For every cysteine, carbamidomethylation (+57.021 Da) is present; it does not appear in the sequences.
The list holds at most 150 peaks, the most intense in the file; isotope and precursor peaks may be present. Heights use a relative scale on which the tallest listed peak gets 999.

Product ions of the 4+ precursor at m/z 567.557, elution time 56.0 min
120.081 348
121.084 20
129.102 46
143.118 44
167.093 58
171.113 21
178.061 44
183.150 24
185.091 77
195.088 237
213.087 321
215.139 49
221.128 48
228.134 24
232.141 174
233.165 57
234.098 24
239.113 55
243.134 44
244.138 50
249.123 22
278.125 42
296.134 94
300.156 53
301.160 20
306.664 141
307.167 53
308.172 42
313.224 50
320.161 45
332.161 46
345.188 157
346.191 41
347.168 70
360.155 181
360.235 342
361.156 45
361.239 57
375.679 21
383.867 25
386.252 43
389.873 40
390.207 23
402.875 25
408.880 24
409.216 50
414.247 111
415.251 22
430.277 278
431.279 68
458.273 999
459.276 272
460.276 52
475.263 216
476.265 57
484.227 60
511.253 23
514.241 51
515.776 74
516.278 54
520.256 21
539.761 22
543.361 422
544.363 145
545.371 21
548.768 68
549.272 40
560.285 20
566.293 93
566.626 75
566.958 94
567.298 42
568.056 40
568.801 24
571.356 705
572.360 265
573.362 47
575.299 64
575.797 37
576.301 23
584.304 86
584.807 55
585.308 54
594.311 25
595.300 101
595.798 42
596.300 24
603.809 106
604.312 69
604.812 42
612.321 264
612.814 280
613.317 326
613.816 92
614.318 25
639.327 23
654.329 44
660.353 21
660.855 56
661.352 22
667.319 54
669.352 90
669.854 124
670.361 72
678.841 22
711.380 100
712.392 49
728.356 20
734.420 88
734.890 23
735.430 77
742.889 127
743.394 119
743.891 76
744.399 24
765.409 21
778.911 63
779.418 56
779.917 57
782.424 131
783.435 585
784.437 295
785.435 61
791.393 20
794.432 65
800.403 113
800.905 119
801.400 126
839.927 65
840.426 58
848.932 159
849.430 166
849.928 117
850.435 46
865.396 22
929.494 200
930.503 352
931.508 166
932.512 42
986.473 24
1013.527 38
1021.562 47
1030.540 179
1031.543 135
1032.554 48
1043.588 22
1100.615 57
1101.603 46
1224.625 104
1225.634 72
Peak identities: imm(F) (120.081), imm(F) M+1 (121.084), y1-H2O (129.102), internal-IG-CO (143.118), internal-GH-CO (167.093), internal-IG (171.113), internal-PD-CO (185.091), internal-GH (195.088), internal-PD (213.087), internal-TI (215.139), b4-NH3²⁺ (221.128), internal-HT (239.113), b2 (244.138), internal-TF (249.123), internal-GHT-H2O (278.125), internal-GHT (296.134), y5²⁺ (306.664), y5²⁺ M+1 (307.167), internal-IGH (308.172), internal-TFA (320.161), b3 (345.188), b3 M+1 (346.191), internal-PDF (360.155), y3 (360.235), internal-PDF M+1 (361.156), y3 M+1 (361.239), y10³⁺ (389.873), y10³⁺ M+1 (390.207), y11³⁺ (408.880), internal-IGHT (409.216), internal-STII (415.251), a4 (430.277), a4 M+1 (431.279), b4 (458.273), b4 M+1 (459.276), b4 M+2 (460.276), y4 (475.263), y4 M+1 (476.265), y9²⁺ (515.776), y9²⁺ M+1 (516.278), a5 (543.361), a5 M+1 (544.363), a5 M+2 (545.371), b5 (571.356), b5 M+1 (572.360), b5 M+2 (573.362), y10-H2O²⁺ (575.299), y10-H2O²⁺ M+1 (575.797), y10-H2O²⁺ M+2 (576.301), y10²⁺ (584.304), y10²⁺ M+1 (584.807), y10²⁺ M+2 (585.308), y5-H2O (594.311), y5-NH3 (595.300), y5-NH3 M+1 (596.300), y11-H2O²⁺ (603.809), y11-H2O²⁺ M+1 (604.312), y11-H2O²⁺ M+2 (604.812), y5 (612.321), y11²⁺ (612.814), y11²⁺ M+1 (613.317), y11²⁺ M+2 (613.816), y11²⁺ M+3 (614.318), y12-H2O²⁺ (660.353), b12-H2O²⁺ (660.855), b12-H2O²⁺ M+1 (661.352), internal-PDFIGH (667.319), y12²⁺ (669.352), b12²⁺ (669.854), b12²⁺ M+1 (670.361), b13-NH3²⁺ (734.890), y13²⁺ (742.889), y13²⁺ M+1 (743.394), y13²⁺ M+2 (743.891), y13²⁺ M+3 (744.399), b14²⁺ (778.911), b14²⁺ M+1 (779.418), b14²⁺ M+2 (779.917), y7 (782.424), b7 (783.435), b7 M+1 (784.437), b7 M+2 (785.435), y14-H2O²⁺ (791.393), y14²⁺ (800.403), y14²⁺ M+1 (800.905), y14²⁺ M+2 (801.400), y15-H2O²⁺ (839.927), y15-H2O²⁺ M+1 (840.426), y15²⁺ (848.932), y15²⁺ M+1 (849.430), y15²⁺ M+2 (849.928), y15²⁺ M+3 (850.435), y8 (929.494), b8 (930.503), b8 M+1 (931.508), b8 M+2 (932.512), y9 (1030.540), y9 M+1 (1031.543), y9 M+2 (1032.554), b9 (1043.588), b10 (1100.615), b10 M+1 (1101.603), y11 (1224.625), y11 M+1 (1225.634)
Likeliest peptide: RSTIIPDFIGHTFAVHDGRK
P(correct): 99%
Molecular formula: C102H159N31O28 | Matched intensity: 85% | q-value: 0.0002 | Neutral mass: 2266.199 Da

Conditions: The sample was sourced from Mycobacterium tuberculosis TBR27. Membrane domains of Mycobacterium tuberculosis were separated by sucrose density gradient into the inner membrane domain (IMD) and the conventional plasma membrane-cell wall fraction (PM-CW). Proteomes were compared in biological triplicates. A separate IP experiment used PyrD-HA to purify IMD vesicles, with wild-type as negative control. Conditions of this sample: material: inner membrane domain fraction; medium: Middlebrook 7H9 with OADC. The sample was digested using trypsin. Run on Q Exactive.